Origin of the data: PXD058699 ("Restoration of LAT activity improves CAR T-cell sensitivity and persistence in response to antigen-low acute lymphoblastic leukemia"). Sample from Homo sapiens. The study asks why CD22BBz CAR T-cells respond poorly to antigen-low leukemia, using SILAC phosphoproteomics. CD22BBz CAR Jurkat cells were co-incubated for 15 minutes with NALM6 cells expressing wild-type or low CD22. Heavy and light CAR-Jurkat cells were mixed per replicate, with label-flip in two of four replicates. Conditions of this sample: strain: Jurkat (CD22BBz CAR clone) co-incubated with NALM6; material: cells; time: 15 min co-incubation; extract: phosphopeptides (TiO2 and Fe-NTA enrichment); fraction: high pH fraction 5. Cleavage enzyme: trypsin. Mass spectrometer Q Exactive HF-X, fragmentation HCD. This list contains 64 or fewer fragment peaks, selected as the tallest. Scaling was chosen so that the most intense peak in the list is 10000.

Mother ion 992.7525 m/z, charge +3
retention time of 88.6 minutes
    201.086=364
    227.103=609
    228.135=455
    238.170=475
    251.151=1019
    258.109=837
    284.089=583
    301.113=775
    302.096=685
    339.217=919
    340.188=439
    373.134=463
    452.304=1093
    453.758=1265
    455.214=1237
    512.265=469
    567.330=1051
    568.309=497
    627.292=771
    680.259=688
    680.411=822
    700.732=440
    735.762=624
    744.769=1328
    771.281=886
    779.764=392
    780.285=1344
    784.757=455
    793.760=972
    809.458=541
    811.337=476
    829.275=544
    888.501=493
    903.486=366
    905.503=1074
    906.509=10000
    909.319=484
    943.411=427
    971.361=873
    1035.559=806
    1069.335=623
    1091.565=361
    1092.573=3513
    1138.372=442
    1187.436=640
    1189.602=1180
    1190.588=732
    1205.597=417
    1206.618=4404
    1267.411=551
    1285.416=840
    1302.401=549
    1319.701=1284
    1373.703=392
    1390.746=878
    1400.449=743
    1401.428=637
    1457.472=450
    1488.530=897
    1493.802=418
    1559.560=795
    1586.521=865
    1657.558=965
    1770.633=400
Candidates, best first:
#1 LHGGFDS[Phospho]DC[Carbamidomethyl]SEDGEALNGEPELDLTSK[Label:2H(4)] [very strong, 99%]
Modified residues: phosphorylation on S7, carbamidomethylation on C9 and a SILAC label on K27
Elemental formula: C119H179[2H]4N32O53PS
Precursor mass error: +1.3 ppm
Explained intensity: 88%
Bond coverage: 20 of 26
Stretches of unproven order: L1-H2, G3-F5, S7-D8, S10-E11, S26-K27
Ion assignments: 238.170: y2; 339.217: y3; 452.304: y4; 567.330: y5; 680.411: y6; 809.458: y7; 906.509: y8; 453.758: y8(2+); 1035.559: y9; 1092.573: y10; 1206.618: y11; 1319.701: y12; 1390.746: y13; 251.151: b2; 512.265: b5; 627.292: b6; 909.319: b8; 1069.335: b9; 1285.416: b11; 1400.449: b12; 700.732: b12(2+); 1457.472: b13; 1586.521: b14; 793.760: b14(2+); 1657.558: b15; 829.275: b15(2+); 1770.633: b16; 971.361: b18(2+); 888.501: y8-18; 1189.602: y11-17; 1373.703: y13-17; 811.337: b8-98; 1138.372: b10-18; 1187.436: b11-98; 1267.411: b11-18; 680.259: b13-98(2+); 1488.530: b14-98; 744.769: b14-98(2+); 784.757: b14-18(2+); 1559.560: b15-98; 780.285: b15-98(2+); 201.086: internal-EA; 227.103: internal-EP; 228.135: internal-LN; 258.109: internal-GEA; 284.089: internal-EDG-18; 301.113: internal-NGE; 302.096: internal-EDG; 340.188: internal-PEL; 373.134: internal-DGEA; 455.214: internal-PELD